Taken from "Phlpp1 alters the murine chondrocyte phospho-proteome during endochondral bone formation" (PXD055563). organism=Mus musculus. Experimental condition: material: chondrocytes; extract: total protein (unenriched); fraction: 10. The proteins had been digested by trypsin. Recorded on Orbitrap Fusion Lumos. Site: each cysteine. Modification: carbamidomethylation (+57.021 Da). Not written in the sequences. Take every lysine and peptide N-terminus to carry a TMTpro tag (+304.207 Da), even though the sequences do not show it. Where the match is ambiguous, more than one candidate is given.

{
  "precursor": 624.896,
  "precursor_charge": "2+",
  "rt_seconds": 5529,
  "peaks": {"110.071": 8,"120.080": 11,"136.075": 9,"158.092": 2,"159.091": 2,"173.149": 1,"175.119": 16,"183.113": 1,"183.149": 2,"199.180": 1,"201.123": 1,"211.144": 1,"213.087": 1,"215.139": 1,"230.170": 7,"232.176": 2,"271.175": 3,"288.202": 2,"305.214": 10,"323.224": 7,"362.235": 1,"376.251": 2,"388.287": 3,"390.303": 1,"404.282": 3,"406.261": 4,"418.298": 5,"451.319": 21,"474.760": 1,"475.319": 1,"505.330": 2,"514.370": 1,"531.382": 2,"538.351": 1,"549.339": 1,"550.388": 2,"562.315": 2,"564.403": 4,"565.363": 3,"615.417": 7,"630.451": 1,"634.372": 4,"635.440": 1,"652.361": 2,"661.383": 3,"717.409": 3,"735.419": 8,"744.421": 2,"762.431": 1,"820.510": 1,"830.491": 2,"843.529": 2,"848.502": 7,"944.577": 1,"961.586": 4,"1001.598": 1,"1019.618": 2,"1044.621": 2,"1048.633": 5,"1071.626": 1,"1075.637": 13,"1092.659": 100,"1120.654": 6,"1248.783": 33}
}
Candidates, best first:
- TVETLLLR	0.99
Modifications: only the fixed ones | Elemental formula: C50[13C]7H102N12[15N]2O16 | Monoisotopic mass: 1247.7774 Da | Backbone bonds with an ion: 7 of 7 | Protein's organism: Mus musculus | Observed mass: 1247.777 Da
Annotation: y1-NH3 = 158.092, y1 = 175.119, y2-NH3 = 271.175, y2 = 288.202, whole tag = 305.214, b1 = 406.261, b2 = 505.330, y4 = 514.370, y5 = 615.417, b3 = 634.372, b4-H2O = 717.409, b4 = 735.419, a5 = 820.510, b5-H2O = 830.491, y7 = 843.529, b5 = 848.502, b6 = 961.586, precursor = 1248.783